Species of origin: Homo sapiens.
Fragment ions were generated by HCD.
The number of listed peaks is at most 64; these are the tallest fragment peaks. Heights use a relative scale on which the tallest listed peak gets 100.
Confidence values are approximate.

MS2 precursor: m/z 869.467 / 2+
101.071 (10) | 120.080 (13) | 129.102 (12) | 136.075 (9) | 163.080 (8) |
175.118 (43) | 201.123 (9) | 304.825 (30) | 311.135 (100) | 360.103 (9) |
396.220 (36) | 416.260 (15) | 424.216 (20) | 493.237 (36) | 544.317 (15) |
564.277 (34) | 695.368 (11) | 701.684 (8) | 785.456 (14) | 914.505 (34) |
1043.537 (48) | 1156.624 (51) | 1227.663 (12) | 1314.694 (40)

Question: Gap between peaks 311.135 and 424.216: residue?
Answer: Difference 113.081, in line with leucine or isoleucine (L/I) (residue mass 113.084).

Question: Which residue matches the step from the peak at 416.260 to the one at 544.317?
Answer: The match is glutamine (Q): gap 128.057, residue mass 128.059.

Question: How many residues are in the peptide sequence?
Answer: Number of residues: 15.

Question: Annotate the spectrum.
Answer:
- 175.118: y1 +R
- 416.260: y3 +QI
- 544.317: y4 +Q
- 785.456: y6 +QL
- 914.505: y7 +E
- 1043.537: y8 +E
- 1156.624: y9 +L
- 1227.663: y10 +A
- 1314.694: y11 +S
- 311.135: b3 +(pyro)-QAQ
- 424.216: b4 +I
- 695.368: b7 +SAL
- 493.237: b5-18
- 564.277: b6-18
- 396.220: a4
- 201.123: int IS
- 101.071: immonium Q

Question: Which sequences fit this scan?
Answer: (pyro)-QAQISALEEQLQQIR
Chance of being right: 0.90
Other contenders: n/a